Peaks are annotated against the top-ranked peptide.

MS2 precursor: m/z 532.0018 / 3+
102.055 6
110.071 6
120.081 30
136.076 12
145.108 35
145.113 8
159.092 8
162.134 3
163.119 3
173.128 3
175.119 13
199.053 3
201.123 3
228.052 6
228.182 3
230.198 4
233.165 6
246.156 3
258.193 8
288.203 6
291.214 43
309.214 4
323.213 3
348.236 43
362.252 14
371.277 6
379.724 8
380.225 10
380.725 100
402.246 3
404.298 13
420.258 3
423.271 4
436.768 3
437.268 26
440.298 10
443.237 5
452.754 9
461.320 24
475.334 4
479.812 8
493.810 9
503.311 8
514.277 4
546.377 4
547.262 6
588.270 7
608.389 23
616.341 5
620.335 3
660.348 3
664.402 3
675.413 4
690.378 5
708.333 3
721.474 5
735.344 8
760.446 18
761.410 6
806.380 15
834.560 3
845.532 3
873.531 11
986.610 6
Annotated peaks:
291.21  y1+
348.24  y2+
461.32  y3+
608.39  y4+
721.47  y5+
834.56  y6+
323.21  b3++
760.45  b4+
380.73  b4++
873.53  b5+
437.27  b5++
986.61  b6+
493.81  b6++
246.16  a1+
845.53  a5+
102.06  E immonium
120.08  F immonium
145.11  intact tag
Best candidate: [+144.1021]-EK[+144.1021]VDLLFLGK[+144.1021] - 0.99
Modified residues: an iTRAQ 4-plex tag on the N-terminus, an iTRAQ 4-plex tag on K2 and an iTRAQ 4-plex tag on K10; Calculated monoisotopic mass: 1592.9867 Da; Explained intensity: 58%; Bond coverage: 7 of 9; Measured neutral mass: 1592.984 Da

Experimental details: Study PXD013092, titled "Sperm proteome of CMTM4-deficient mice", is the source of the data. The sample was taken from Mus musculus. Peptides were produced with trypsin as the protease. Acquired on Q Exactive.